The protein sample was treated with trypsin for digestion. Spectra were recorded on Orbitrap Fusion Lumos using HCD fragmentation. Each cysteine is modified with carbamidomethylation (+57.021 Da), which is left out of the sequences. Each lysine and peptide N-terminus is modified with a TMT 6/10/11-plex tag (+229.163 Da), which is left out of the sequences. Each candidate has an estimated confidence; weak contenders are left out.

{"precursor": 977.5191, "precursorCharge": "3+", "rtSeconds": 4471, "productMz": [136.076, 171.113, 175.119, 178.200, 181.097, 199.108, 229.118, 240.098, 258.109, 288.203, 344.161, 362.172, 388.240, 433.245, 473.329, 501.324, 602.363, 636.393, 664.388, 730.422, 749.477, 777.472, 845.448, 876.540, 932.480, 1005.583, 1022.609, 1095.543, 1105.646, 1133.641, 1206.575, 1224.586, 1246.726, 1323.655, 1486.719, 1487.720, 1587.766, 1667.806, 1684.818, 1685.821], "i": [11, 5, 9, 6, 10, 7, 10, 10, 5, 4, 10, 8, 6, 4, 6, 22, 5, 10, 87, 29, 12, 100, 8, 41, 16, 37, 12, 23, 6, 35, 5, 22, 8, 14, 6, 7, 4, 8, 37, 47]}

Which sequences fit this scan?
GTLYIVEQIPTYVEYSDQTNVLR 99%

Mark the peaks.
m/z 175.119: y1
m/z 288.203: y2
m/z 602.363: y5
m/z 730.422: y6
m/z 845.448: y7
m/z 932.480: y8
m/z 1095.543: y9
m/z 1224.586: y10
m/z 1323.655: y11
m/z 1486.719: y12
m/z 1587.766: y13
m/z 1684.818: y14
m/z 388.240: b2
m/z 501.324: b3
m/z 664.388: b4
m/z 777.472: b5
m/z 876.540: b6
m/z 1005.583: b7
m/z 1133.641: b8
m/z 1246.726: b9
m/z 1206.575: y10-H2O
m/z 1667.806: y14-NH3
m/z 473.329: a3
m/z 636.393: a4
m/z 749.477: a5
m/z 1105.646: a8
m/z 171.113: int PT-CO
m/z 181.097: int PT-H2O
m/z 199.108: int PT
m/z 229.118: int VE
m/z 240.098: int EQ-H2O
m/z 258.109: int EQ
m/z 344.161: int PTY-H2O
m/z 362.172: int PTY
m/z 136.076: Imm-Y
m/z 1487.720: y12 isotope
m/z 1685.821: y14 isotope

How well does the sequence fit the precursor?
m/z (calc) = 977.5165; error = +2.7 ppm.

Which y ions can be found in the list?
y1, y2, y5, y6, y7, y8, y9, y10, y11, y12, y13 and y14.

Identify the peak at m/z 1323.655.
m/z 1323.655 represents y11, namely the last 11 residues (VEYSDQTNVLR), charge 1+.

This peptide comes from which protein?
Phospholipase B-like 1 (Plbd1, Q8VCI0), residues 373 to 395.